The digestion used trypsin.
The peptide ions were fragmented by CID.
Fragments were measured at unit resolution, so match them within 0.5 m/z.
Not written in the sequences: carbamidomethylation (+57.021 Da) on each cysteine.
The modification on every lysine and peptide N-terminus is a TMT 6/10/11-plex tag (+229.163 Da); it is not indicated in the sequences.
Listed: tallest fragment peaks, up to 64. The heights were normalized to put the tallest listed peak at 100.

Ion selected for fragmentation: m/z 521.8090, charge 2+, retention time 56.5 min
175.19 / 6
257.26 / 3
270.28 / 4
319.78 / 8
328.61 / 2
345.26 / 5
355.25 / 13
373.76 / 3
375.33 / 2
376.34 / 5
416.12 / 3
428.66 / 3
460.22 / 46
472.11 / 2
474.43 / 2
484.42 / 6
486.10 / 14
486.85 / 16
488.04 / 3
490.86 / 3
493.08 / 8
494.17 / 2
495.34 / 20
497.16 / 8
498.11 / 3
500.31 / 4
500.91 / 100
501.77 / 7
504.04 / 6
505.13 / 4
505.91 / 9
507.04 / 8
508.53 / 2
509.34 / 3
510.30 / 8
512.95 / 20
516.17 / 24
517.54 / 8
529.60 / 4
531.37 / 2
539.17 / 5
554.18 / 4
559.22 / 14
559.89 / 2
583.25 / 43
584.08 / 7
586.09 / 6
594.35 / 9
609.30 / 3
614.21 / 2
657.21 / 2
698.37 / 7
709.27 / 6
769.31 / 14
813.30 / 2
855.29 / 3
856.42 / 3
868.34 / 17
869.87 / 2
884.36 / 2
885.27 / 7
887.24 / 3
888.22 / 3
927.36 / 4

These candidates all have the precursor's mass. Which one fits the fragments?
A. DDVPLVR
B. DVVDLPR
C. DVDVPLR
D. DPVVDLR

A - DDVPLVR. Number of matched b and y ions: 9 for A, 5 for B, 6 for C and 4 for D.

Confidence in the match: 0.95
Fragment ions:
m/z 460.22: b2
m/z 583.25: y5
m/z 512.95: prec-H2O(2+)
m/z 868.34: b6
m/z 769.31: b5
m/z 559.22: b3
m/z 584.08: y5 isotope
m/z 698.37: y6
m/z 175.19: y1
m/z 345.26: b1
m/z 531.37: a3